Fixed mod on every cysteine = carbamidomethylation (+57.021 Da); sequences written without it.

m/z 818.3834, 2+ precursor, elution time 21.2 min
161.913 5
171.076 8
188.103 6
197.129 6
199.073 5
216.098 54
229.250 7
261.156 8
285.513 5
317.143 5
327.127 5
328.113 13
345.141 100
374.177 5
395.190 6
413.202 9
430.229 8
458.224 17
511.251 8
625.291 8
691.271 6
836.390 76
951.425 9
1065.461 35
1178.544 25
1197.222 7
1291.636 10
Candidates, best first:
  TNEIINDPNNSYNK (99%)
Modified residues: none
Chemical formula: C68H106N20O27
Error: -0.8 ppm
Bonds covered: 9 of 13
Neutral mass: 1634.752 Da
Stretches of unproven order: T1-N2, P8-N9, S11-Y12, N13-K14
What each peak is:
mz,ion
261.156,y2
511.251,y4
625.291,y5
836.390,y7
951.425,y8
1065.461,y9
1178.544,y10
1291.636,y11
216.098,b2
345.141,b3
458.224,b4
199.073,b2-NH3
327.127,b3-H2O
328.113,b3-NH3
188.103,a2
317.143,a3
430.229,a4

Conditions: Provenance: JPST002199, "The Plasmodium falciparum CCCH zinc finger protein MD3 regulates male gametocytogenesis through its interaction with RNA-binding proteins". Sample conditions: organism: Plasmodium falciparum. Enzyme used for proteolysis: trypsin. The experiment used HCD for fragmentation.